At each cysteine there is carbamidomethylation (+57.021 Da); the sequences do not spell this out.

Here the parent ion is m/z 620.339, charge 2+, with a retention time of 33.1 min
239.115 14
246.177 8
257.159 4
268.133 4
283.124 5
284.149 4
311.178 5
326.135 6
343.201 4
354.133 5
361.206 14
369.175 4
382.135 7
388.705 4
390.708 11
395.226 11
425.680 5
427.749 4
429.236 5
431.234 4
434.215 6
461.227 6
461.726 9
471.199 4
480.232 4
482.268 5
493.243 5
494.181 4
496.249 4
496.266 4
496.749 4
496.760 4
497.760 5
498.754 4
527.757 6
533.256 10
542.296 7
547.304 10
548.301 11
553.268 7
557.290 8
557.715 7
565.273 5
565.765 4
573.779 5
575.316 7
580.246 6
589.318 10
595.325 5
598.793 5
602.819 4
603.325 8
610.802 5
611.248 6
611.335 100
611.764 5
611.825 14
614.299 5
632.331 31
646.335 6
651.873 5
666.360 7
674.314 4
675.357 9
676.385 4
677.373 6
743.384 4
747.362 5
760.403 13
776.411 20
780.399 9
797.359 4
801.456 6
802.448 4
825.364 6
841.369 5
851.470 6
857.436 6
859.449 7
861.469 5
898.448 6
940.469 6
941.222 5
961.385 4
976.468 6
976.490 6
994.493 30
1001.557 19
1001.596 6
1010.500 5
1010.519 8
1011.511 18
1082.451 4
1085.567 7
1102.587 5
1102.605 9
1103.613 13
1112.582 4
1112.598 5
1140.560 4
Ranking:
1. HTSLNLNVDVK (99%)
Modified residues: none | Molecular formula: C53H90N16O18 | Calculated monoisotopic mass: 1238.6619 Da | Share of listed intensity explained: 36% | Bonds covered: 8 of 10 | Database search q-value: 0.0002 | Observed mass: 1238.663 Da | Order taken from the database: S3-L4, V10-K11
Fragment matches: 239.115 b2 | 246.177 y2 | 268.133 b5-H2O²⁺ | 343.201 y3-H2O | 361.206 y3 | 390.708 b7²⁺ | 431.234 b8-H2O²⁺ | 497.760 b9²⁺ | 553.268 b5 | 557.290 y5-NH3 | 611.335 precursor-H2O²⁺ | 611.825 precursor-NH3²⁺ | 666.360 b6 | 780.399 b7 | 801.456 y7 | 861.469 b8-H2O | 976.490 b9-H2O | 994.493 b9 | 1001.557 y9 | 1085.567 y10-NH3 | 1102.605 y10
Likely interfering peptide: VEAYTQICVR, 2+, precursor 619.82. Ions: 434.215 y3 | 547.304 y4 | 675.357 y5 | 776.411 y6

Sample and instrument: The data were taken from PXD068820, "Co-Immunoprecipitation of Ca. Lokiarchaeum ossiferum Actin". Derived from Candidatus Lokiarchaeum ossiferum. Experimental condition: material: formaldehyde-crosslinked cell lysate; treatment: IgG beads (control); extract: immunoprecipitation, on-bead digest. Peptides were produced with trypsin as the protease. Mass spectrometer: timsTOF HT.